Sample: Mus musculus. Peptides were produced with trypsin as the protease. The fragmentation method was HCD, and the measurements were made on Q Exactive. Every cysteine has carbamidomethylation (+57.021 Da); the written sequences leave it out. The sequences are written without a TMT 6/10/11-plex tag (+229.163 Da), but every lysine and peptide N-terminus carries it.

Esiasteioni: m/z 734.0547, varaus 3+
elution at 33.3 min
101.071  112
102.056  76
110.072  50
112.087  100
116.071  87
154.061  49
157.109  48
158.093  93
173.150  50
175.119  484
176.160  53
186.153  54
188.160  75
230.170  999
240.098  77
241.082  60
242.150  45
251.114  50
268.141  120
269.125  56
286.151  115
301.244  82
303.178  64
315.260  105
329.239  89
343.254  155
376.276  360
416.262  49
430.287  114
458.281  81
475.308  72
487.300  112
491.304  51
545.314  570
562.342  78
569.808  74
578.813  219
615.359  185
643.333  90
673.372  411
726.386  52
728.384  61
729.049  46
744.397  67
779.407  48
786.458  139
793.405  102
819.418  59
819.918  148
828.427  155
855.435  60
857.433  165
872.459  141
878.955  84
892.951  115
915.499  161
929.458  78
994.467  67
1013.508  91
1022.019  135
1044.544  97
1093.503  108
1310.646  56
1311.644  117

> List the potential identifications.
LSDQLEEQRQEQALQR, probability 0.99

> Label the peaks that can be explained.
- immonium Q, 101.071
- immonium E, 102.056
- immonium R-NH3, 112.087
- y1-H2O, 157.109
- y1-NH3, 158.093
- y1, 175.119
- whole tag, 230.170
- int. QL, 242.150
- y2-NH3, 286.151
- y2, 303.178
- a1, 315.260
- b1, 343.254
- y3, 416.262
- b2, 430.287
- y4, 487.300
- b3, 545.314
- y9-H2O^2+, 569.808
- y9^2+, 578.813
- y5, 615.359
- y10^2+, 643.333
- b4, 673.372
- y6-H2O, 726.386
- precursor-NH3^3+, 728.384
- y6, 744.397
- b5, 786.458
- b11^2+, 793.405
- y13-H2O^2+, 819.418
- y13-NH3^2+, 819.918
- y13^2+, 828.427
- y7-NH3, 855.435
- b12^2+, 857.433
- y7, 872.459
- b13^2+, 892.951
- b6, 915.499
- y15^2+, 929.458
- b7, 1044.544

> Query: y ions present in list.
y1, y2, y3, y4, y5, y6, y7, y9, y10, y13 and y15.

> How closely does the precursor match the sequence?
Theory gives m/z 734.0555; the error is then -1.1 ppm.